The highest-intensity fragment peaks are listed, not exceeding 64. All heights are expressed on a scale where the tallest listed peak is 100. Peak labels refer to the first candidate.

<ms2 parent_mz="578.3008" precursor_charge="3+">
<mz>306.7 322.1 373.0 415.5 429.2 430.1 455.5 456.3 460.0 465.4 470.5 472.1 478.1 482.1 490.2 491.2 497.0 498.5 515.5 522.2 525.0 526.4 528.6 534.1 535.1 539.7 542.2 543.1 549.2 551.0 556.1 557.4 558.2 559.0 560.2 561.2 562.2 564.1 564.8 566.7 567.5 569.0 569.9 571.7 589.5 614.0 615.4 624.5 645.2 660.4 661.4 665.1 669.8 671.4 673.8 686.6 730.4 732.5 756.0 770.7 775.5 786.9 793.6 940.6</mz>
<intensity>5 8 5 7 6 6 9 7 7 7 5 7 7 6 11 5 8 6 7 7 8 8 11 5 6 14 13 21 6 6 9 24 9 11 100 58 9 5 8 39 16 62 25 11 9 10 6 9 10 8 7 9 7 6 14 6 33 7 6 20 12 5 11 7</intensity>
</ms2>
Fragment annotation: 490.2 -> y4 | 660.4 -> y6 +VA | 624.5 -> y12++ | 673.8 -> y13++ +V | 557.4 -> b5 | 671.4 -> b6 +N | 730.4 -> y14++ or b14++
Call: SWLVANVSSEVAESVR
ID confidence: almost certain
Modifications: none
Theoretical neutral mass: 1731.8792 Da
Mass error: +0.8 ppm
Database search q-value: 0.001
From protein: Cytosolic triosephosphate isomerase (KP509_34G073300, A0A8T2QML5)
Organism: Ceratopteris richardii
Precursor neutral mass: 1731.881 Da

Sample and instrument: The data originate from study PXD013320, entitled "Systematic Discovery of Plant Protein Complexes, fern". The biological source of the sample is Ceratopteris richardii. Enzyme used for proteolysis: trypsin. These spectra were measured on Orbitrap Fusion. Low-resolution MS/MS; allow 0.5 m/z on fragment masses.